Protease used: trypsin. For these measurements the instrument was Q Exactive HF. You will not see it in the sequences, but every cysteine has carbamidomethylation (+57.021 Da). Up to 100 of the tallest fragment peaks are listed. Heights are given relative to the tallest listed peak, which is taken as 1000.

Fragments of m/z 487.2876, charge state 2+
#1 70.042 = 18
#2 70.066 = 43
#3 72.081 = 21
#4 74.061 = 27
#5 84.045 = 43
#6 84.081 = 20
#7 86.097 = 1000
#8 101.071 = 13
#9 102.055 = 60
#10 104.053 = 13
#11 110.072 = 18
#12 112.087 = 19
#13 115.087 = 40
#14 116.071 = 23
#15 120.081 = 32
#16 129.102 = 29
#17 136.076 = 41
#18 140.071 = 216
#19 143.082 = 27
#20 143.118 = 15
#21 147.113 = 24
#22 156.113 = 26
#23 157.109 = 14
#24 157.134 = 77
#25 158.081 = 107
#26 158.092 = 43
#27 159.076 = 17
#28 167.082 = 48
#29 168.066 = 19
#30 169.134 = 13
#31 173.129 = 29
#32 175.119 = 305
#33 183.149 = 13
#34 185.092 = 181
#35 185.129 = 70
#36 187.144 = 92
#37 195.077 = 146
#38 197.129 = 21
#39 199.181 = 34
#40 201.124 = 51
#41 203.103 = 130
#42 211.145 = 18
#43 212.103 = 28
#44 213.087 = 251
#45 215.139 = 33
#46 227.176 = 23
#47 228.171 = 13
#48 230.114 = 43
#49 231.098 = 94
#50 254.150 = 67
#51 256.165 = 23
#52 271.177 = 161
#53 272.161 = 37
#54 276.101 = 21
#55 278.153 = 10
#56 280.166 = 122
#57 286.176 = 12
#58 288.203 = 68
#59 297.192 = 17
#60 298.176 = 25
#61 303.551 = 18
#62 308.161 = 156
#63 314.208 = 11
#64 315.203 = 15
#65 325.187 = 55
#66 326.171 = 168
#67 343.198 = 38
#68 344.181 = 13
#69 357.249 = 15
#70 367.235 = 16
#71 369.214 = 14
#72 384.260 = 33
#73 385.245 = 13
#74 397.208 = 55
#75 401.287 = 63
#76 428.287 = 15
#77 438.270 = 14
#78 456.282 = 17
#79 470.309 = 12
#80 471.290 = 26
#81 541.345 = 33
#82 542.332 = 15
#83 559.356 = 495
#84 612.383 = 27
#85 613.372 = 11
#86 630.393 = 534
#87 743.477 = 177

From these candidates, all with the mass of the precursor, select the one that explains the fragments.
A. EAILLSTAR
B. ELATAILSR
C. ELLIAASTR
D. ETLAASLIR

D

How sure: 99%
Annotated peaks: 74.061 imm. T; 84.045 imm. E-H2O; 86.097 imm. L/I; 102.055 a1; 112.087 imm. R-NH3; 115.087 AA-CO internal; 143.082 AA internal; 157.109 y1-H2O; 157.134 LA-CO internal; 158.092 y1-NH3; 159.076 AS internal; 173.129 SL-CO internal; 175.119 y1; 185.129 LA internal; 187.144 TL-CO internal; 197.129 TL-H2O internal; 199.181 LI-CO internal; 201.124 SL internal; 203.103 a2; 212.103 AAS-H2O internal; 213.087 b2-H2O; 215.139 TL internal; 227.176 LI internal; 230.114 AAS internal; 231.098 b2; 254.150 ASL-H2O internal; 256.165 LAA internal; 271.177 y2-NH3; 272.161 ASL internal; 286.176 TLA internal; 288.203 y2; 314.208 SLI internal; 326.171 b3-H2O; 343.198 LAAS internal; 344.181 b3; 384.260 y3-NH3; 385.245 ASLI internal; 397.208 b4-H2O; 401.287 y3; 470.309 y4-H2O; 471.290 y4-NH3; 541.345 y5-H2O; 542.332 y5-NH3; 559.356 y5; 612.383 y6-H2O; 613.372 y6-NH3; 630.393 y6; 743.477 y7